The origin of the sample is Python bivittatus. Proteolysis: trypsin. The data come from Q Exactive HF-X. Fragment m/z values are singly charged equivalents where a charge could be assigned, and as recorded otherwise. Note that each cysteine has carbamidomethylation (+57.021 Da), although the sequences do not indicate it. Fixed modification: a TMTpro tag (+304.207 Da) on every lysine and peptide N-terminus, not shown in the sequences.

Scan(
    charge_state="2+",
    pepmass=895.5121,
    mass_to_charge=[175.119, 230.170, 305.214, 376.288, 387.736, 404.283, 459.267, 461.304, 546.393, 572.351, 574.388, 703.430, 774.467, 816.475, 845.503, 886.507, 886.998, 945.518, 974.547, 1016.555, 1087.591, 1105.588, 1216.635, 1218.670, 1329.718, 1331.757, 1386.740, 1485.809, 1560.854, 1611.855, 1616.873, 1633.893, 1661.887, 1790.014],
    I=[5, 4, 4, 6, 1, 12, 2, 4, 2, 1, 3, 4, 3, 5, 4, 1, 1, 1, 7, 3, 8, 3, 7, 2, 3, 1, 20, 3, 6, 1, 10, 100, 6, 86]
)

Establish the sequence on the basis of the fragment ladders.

For precursor m/z 895.5121 and charge 2+: neutral mass 1789.010 Da.

The y ladder begins at 19.018 (water plus a proton) and is read from the C-terminus:
y1 175.119: +156.101 = R
y? 459.267: +284.148 = possibly Q + R
y? 572.351: +113.084 = L/I
y? 816.475: +244.124 = possibly F + P, or L/I + M
y? 945.518: +129.043 = E
y? 1016.555: +71.037 = A
y? 1087.591: +71.036 = A
y? 1216.635: +129.044 = E
y? 1329.718: +113.083 = L/I
y? 1386.740: +57.022 = G
MH+ - last y ion: 403.28 = V with the terminal +304.21

We read the b series from the N-terminus, starting from a proton (1.007):
b1 404.283: +403.276 = V with the terminal +304.21
b2 461.304: +57.021 = G
b3 574.388: +113.084 = L/I
b4 703.430: +129.042 = E
b5 774.467: +71.037 = A
b6 845.503: +71.036 = A
b7 974.547: +129.044 = E
b8 1105.588: +131.041 = M
b9 1218.670: +113.082 = L/I
b10 1331.757: +113.087 = L/I

So far the sequence reads VGLEAAEMLL{284.148}R, with masses in place of the unread parts. Read L as L or I.

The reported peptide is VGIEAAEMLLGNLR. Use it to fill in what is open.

GNL accounts for the 284.148 gap (calc. 284.148).
The whole peptide comes to 1789.009 Da, against 1789.010 measured.

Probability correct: 0.99
Fragment assignments: y1 175.119, y4 459.267, y5 572.351, y7 816.475, y8 945.518, y9 1016.555, y10 1087.591, y11 1216.635, y12 1329.718, y13 1386.740, b1 404.283, b2 461.304, b3 574.388, b4 703.430, b5 774.467, b6 845.503, b7 974.547, b8 1105.588, b9 1218.670, b10 1331.757, a1 376.288, a3 546.393, prec-H2O 2+ 886.507, prec-NH3 2+ 886.998, prec 1790.014, tag ion 305.214